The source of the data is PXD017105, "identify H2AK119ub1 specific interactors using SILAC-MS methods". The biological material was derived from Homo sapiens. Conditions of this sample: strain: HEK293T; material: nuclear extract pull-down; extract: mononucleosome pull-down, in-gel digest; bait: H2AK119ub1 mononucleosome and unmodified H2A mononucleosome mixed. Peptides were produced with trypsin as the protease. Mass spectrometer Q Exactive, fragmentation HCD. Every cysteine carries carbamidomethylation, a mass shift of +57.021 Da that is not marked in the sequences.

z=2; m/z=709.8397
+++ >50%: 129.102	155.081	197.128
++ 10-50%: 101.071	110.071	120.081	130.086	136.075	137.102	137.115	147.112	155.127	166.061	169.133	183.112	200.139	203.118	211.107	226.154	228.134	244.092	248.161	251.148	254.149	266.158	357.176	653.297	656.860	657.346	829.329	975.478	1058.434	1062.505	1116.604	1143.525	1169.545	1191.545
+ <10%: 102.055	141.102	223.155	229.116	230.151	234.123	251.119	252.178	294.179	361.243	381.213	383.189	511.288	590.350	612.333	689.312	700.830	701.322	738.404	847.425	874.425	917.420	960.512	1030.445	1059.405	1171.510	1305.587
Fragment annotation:
y1 +K 147.11
y2 +T 248.16
y3 +I 361.24
y5 +TQ 590.35
y7 +FD(+21.98) 874.43
y8 +T 975.48
y9 +S 1062.51
y10 +E 1191.55
y11 +N 1305.59
y11^2 653.30
b2 +LN 228.13
b3 +E 357.18
b7 829.33
b9 +TQ 1058.43
b10 +I 1171.51
y1-H2O 129.10
y1-NH3 130.09
y2-H2O 230.15
b2-NH3 211.11
a2 200.14
a9 1030.45
a10 1143.53
precursor-H2O^2 700.83
precursor-NH3^2 701.32
Imm-Q 101.07
Imm-E 102.06
Imm-F 120.08
Shortlist:
- LNESTFDTQITK, carrying a sodium ion in place of a proton (+21.982 Da) at an undetermined site: highly likely
From protein: DNA-dependent protein kinase catalytic subunit (PRKDC, P78527)